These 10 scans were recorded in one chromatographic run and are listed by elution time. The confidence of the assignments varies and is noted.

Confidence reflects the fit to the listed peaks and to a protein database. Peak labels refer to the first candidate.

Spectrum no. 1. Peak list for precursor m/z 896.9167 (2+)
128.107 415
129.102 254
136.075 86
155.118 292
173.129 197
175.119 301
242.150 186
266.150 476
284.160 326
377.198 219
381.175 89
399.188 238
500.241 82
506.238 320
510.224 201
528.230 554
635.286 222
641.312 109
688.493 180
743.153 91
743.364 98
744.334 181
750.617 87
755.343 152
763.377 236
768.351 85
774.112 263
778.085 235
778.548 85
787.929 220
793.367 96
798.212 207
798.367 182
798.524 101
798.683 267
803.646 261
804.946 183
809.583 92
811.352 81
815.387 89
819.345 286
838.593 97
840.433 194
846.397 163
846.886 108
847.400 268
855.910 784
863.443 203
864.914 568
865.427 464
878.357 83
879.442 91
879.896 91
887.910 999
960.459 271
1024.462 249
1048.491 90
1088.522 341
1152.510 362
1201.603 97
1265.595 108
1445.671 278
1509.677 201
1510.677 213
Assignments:
mz,ion
175.119,y1
377.198,y3
506.238,y4
635.286,y5
763.377,y6
1024.462,y8
1152.510,y9
1265.595,y10
1509.677,y12
755.343,y12++
284.160,b2
399.188,b3
528.230,b4
641.312,b5
960.459,y8-CH4SO
1088.522,y9-CH4SO
1201.603,y10-CH4SO
1445.671,y12-CH4SO
266.150,b2-H2O
381.175,b3-H2O
510.224,b4-H2O
128.107,a1
864.914,prec-CH4SO++
887.910,prec-H2O++
1510.677,y12 isotope
First choice: [Acetyl]-LQDEIQNM[Oxidation]KEEMAR, leaning

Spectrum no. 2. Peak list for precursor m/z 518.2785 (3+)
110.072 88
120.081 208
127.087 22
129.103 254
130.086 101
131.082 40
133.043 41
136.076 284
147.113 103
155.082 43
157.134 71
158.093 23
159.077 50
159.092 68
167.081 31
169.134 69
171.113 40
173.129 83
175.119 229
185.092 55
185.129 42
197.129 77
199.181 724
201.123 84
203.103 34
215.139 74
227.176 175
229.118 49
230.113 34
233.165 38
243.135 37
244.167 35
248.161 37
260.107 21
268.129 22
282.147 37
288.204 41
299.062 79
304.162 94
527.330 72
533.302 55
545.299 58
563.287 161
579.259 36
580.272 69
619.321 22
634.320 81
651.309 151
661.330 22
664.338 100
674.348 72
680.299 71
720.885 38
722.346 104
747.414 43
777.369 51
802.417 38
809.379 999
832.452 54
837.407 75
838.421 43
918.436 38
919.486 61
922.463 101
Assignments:
mz,ion
147.113,y1
563.287,y5
282.147,y5++
634.320,y6
747.414,y7
919.486,y9
129.103,y1-H2O
130.086,y1-NH3
First choice: M[Oxidation]QKEVTALAPSTMK as its M+2 isotope, tentative

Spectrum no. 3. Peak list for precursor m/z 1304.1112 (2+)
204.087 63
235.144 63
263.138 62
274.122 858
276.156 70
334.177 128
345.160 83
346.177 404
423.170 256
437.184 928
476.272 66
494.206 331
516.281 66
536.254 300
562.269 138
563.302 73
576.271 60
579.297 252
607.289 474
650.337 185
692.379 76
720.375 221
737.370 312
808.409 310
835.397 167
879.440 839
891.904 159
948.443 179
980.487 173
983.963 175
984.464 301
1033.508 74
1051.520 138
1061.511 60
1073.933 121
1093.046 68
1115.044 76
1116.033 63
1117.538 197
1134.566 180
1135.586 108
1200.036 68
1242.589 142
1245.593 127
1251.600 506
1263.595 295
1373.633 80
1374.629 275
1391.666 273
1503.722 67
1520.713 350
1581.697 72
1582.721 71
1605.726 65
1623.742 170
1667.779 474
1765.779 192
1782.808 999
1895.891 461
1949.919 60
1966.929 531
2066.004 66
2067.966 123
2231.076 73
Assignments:
mz,ion
274.122,b2
437.184,b3
536.254,b4
607.289,b5
720.375,b6
835.397,b7
579.297,a5
692.379,a6
334.177,internal YVA
423.170,internal C[Carbamidomethyl]YV
494.206,internal C[Carbamidomethyl]YVA
First choice: LC[Carbamidomethyl]YVALDFEQEM[Oxidation]VTAAASSSLER as its M+1 isotope, doubtful

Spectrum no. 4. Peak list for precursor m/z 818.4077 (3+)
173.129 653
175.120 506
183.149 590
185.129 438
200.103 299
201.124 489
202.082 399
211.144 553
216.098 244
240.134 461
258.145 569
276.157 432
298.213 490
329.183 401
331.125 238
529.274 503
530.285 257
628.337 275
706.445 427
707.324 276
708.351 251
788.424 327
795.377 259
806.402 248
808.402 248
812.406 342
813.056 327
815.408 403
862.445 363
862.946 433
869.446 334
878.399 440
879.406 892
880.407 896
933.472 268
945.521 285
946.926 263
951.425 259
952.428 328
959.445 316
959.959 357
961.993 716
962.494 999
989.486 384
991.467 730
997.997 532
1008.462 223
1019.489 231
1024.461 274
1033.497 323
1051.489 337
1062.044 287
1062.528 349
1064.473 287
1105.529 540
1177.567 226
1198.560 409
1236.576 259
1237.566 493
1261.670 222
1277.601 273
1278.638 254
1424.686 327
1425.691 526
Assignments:
mz,ion
276.157,y2
812.406,y13++
933.472,y15++
997.997,y16++
1062.044,y17++
202.082,b2
331.125,b3
959.445,b16++
258.145,y2-H2O
989.486,y16-NH3++
1024.461,b17-NH3++
First choice: SNEKQ[Deamidated]ELQELNDRFANFIEK, tentative or SNEKQELQ[Deamidated]ELNDRFANFIEK, doubtful or SNEKQELQELN[Deamidated]DRFANFIEK, doubtful or SNEKQELQELNDRFAN[Deamidated]FIEK, doubtful
The doubt is over which residue is modified.

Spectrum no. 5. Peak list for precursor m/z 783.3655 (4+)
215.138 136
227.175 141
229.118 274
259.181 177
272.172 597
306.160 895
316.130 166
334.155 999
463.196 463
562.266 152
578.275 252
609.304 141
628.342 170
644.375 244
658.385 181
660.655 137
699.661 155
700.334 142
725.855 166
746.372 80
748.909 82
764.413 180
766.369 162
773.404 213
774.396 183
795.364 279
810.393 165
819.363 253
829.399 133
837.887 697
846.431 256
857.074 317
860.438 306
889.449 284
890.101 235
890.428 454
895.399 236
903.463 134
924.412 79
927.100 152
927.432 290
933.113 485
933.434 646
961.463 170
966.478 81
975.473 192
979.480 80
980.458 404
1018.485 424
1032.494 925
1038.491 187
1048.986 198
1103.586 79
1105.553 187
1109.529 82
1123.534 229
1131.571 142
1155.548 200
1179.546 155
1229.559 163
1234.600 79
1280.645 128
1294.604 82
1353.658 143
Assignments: nothing assigned
First choice: no peptide assigned

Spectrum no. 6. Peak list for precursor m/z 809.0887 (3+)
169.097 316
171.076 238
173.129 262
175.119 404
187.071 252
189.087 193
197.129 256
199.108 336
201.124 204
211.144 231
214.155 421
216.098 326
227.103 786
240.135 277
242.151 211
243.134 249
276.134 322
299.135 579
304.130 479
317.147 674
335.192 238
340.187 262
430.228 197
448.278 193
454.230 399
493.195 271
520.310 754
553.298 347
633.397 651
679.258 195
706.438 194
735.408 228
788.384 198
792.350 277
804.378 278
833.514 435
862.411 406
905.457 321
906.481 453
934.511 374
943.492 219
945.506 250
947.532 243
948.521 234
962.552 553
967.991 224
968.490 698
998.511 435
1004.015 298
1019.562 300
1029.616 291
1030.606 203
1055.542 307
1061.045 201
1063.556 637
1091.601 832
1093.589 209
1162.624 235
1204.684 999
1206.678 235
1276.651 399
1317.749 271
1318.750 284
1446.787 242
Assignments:
mz,ion
520.310,y4
633.397,y5
833.514,y7
962.552,y8
1091.601,y9
1204.684,y10
1317.749,y11
1446.787,y12
998.511,y17++
189.087,b2
317.147,b3
430.228,b4
171.076,b2-H2O
299.135,b3-H2O
493.195,internal ESFE
1318.750,y11 isotope
First choice: TSQIGESFEEILEETVISTK[Carbamidomethyl]K, leaning or TSQIGESFEEILEETVISTKK[Carbamidomethyl], doubtful
The doubt is over which residue is modified.

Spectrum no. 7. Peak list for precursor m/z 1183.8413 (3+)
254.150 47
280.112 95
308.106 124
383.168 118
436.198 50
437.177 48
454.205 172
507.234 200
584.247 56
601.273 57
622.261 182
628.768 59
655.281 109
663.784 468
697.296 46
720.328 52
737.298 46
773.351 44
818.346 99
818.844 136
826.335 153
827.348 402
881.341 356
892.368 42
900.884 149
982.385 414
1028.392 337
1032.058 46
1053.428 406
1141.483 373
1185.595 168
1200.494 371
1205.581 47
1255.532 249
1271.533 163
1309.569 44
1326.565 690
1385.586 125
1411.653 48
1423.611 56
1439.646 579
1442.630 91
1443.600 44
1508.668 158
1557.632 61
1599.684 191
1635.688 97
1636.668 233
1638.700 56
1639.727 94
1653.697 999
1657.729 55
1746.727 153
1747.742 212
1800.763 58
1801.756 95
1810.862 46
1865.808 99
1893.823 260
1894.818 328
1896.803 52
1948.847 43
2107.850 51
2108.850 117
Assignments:
mz,ion
436.198,y3
507.234,y4
622.261,y5
737.298,y6
881.341,y8
982.385,y9
1053.428,y10
1200.494,y11
1271.533,y12
1385.586,y13
1653.697,y16
827.348,y16++
1800.763,y17
900.884,y17++
2107.850,y19
1896.803,b16
1635.688,y16-H2O
1636.668,y16-NH3
818.346,y16-H2O++
818.844,y16-NH3++
892.368,y17-NH3++
655.281,b6-NH3
1326.565,b24-NH3++
1599.684,b30-NH3++
280.112,internal C[Carbamidomethyl]F-CO
308.106,internal C[Carbamidomethyl]F
383.168,internal PNGN
454.205,internal PNGNA
601.273,internal PNGNAF
1801.756,y17 isotope
2108.850,y19 isotope
First choice: QTFTGHES[Formyl]DINAIC[Carbamidomethyl]FFPNGNAFATGSDDATC[Carbamidomethyl]R, doubtful

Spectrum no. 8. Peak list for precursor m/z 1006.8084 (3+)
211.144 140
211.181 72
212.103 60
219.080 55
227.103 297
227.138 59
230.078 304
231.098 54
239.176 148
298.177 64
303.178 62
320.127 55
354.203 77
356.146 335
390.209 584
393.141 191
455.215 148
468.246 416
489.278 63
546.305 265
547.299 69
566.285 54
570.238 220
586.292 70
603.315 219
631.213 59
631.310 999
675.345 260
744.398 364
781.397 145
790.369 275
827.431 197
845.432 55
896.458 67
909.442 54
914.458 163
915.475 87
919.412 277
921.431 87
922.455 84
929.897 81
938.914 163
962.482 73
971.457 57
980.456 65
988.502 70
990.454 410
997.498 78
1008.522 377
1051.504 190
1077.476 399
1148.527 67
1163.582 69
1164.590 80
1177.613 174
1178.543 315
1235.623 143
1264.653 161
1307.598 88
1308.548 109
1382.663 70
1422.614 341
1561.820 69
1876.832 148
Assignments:
mz,ion
303.178,y2
390.209,y3
489.278,y4
546.305,y5
675.345,y6
790.369,y7
919.412,y8
990.454,y9
1077.476,y10
1178.543,y11
1422.614,y13
1876.832,y17
938.914,y17++
239.176,b2
354.203,b3
468.246,b4
631.310,b5
744.398,b6
845.432,b7
929.897,y17-H2O++
827.431,b7-H2O
914.458,b8-H2O
211.181,a2
603.315,a5
211.144,internal PL
227.103,internal PE
230.078,internal DN
231.098,internal ET
298.177,internal SPL
356.146,internal PEE
393.141,internal DNY
455.215,internal PEEV
566.285,internal PLPEE
570.238,internal PEEVD
First choice: [Delta:H(2)C(2)]-VLDNYLTSPLPEEVDETSAEDEGVSQR, fairly confident
Modified residues: an acetaldehyde adduct on the N-terminus | Mass error: +1.5 ppm | Intensity explained: 74% | Cleavages seen: 18 of 26 | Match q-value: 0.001 | Order not shown by the fragments: V1-L2, S8-L10, P11-V14, D15-E16, Q26-R27

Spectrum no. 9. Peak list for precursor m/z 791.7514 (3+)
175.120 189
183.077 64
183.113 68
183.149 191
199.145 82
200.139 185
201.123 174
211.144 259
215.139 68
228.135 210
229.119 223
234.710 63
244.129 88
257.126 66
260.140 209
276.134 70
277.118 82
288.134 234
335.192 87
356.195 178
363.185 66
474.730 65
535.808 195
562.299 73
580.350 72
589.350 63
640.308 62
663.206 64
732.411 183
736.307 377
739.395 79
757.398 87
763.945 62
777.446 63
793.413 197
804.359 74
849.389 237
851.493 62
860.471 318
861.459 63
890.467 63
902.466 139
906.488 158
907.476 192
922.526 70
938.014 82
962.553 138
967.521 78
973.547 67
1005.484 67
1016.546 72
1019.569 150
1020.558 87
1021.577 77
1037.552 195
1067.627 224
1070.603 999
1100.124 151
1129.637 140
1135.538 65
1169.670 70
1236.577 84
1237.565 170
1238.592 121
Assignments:
mz,ion
562.299,y5
732.411,y7
860.471,y9
973.547,y10
1070.603,y11
535.808,y11++
1169.670,y12
288.134,b2
736.307,b7
849.389,b8
1005.484,b10
260.140,a2
228.135,internal VGA
257.126,internal GAQ
356.195,internal VGAQ
First choice: [Delta:H(2)C(2)]-NFYGGNGIVGAQVPLGAGIALAC[Carbamidomethyl]K, tentative

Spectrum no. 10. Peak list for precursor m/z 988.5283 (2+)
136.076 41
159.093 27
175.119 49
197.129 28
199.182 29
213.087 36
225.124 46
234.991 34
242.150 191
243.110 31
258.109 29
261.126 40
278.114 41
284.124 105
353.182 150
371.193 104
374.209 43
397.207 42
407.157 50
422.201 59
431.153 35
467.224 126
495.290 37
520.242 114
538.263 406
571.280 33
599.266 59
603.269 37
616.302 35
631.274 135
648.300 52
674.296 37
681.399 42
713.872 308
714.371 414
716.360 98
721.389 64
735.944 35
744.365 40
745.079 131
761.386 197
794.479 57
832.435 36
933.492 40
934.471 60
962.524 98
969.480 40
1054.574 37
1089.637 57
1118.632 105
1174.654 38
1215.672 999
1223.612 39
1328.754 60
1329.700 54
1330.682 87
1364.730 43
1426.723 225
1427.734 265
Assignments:
mz,ion
422.201,y3
721.389,y6
962.524,y8
1118.632,y10
1215.672,y11
1328.754,y12
242.150,b2
371.193,b3
648.300,b5
761.386,b6
832.435,y7-NH3
225.124,b2-NH3
353.182,b3-H2O
631.274,b5-NH3
744.365,b6-NH3
258.109,internal QE
278.114,internal YN
407.157,internal EYN
495.290,internal PGVIQ
520.242,internal EYNI
136.076,Y immonium
159.093,W immonium
First choice: LQEYNIPGVIQSVIGW[Dioxidation]K, fairly confident
Modified residues: dioxidation on W16 | Mass error: +0.3 ppm | Intensity explained: 45% | Cleavages seen: 8 of 16 | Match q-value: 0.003 | Order not shown by the fragments: L1-Q2, Y4-N5, G8-V9, I10-Q11, S12-I14, G15-K17

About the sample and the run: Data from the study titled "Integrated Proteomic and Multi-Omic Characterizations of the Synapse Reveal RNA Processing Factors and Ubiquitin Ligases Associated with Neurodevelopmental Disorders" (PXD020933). The study's record names Homo sapiens and Mus musculus. The study maps the composition of the excitatory synapse by proteomics of postsynaptic density (PSD) preparations from human iPSC-derived induced neurons and third-trimester fetal human cortex. It also maps the interactors of the neurodevelopmental disorder proteins CUL3 and DDX3X by immunoprecipitation from adult mouse cortex, with IgG as control. The sample: strain: hiPSC-derived induced neurons; material: induced neurons; time: 3 weeks; extract: postsynaptic density fraction. Enzymatic digestion was performed using trypsin. How were the spectra acquired? On Q Exactive, using HCD.